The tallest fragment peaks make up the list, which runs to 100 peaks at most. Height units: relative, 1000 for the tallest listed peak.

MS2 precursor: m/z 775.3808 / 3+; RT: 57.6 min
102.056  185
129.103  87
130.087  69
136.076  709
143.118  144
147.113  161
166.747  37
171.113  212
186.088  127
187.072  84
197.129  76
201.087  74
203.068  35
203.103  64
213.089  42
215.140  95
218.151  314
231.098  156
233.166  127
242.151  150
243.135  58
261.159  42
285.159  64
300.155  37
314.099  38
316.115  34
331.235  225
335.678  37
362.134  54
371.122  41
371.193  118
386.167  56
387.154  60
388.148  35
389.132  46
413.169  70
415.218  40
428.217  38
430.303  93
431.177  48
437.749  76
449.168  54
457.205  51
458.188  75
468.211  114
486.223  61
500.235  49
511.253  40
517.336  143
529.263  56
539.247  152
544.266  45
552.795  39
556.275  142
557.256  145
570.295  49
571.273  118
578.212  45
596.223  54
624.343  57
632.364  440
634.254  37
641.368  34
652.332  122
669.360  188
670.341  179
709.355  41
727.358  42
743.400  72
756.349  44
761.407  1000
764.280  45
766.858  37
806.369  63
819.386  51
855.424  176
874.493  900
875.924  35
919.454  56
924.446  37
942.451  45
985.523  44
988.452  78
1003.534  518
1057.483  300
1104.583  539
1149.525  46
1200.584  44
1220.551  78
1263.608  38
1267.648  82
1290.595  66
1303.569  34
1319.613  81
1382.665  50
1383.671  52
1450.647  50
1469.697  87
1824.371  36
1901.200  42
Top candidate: VAAEN(deam)AIGQSDYTEIEDSVLAK [99%]
Modifications: deamidation on N5
Chemical formula: C99H158N24O40
Share of listed intensity explained: 79%
Backbone bonds with an ion: 20 of 21
Protein: Titin (TTN, Q8WZ42)
Position in protein: 15084-15105
Protein's organism: Homo sapiens
Observed mass: 2323.121 Da
Residues whose order the peaks leave open: V1-A2
Explained peaks:
ion	m/z
y1	147.113
y2	218.151
y3	331.235
y4	430.303
y5	517.336
y6	632.364
y7	761.407
y8	874.493
y8(2+)	437.749
y9	1003.534
y10	1104.583
y10(2+)	552.795
y11	1267.648
y12	1382.665
y13	1469.697
b2	171.113
b3	242.151
b4	371.193
b5	486.223
b6	557.256
b7	670.341
b8	727.358
b9	855.424
b10	942.451
b11	1057.483
b12	1220.551
b14	1450.647
y1-H2O	129.103
y1-NH3	130.087
y7-H2O	743.400
y9-H2O	985.523
y15-NH3(2+)	819.386
y16-NH3(2+)	875.924
b5-H2O	468.211
b6-H2O	539.247
b7-H2O	652.332
b8-H2O	709.355
b10-H2O	924.446
a2	143.118
a6	529.263
GQ internal	186.088
N(deam)A internal	187.072
AE internal	201.087
SD internal	203.068
TE-CO internal	203.103
TE-H2O internal	213.089
EI-CO internal	215.140
TE internal	231.098
EI internal	243.135
N(deam)AI internal	300.155
AEN(deam) internal	316.115
AAEN(deam) internal	387.154
GQSD internal	388.148
DSVL internal	415.218
EDSV internal	431.177
immonium E	102.056
immonium Y	136.076
y12 iso1	1383.671

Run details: Organism of origin: Homo sapiens. Sample details: clinical group: histologically normal; time: adult; material: heart; extract: basic reversed-phase peptide fractionation; method: basic reversed-phase fractionation, LTQ Orbitrap Velos; fraction: 26. Protease for the digest: trypsin. Precursor fragmentation: HCD.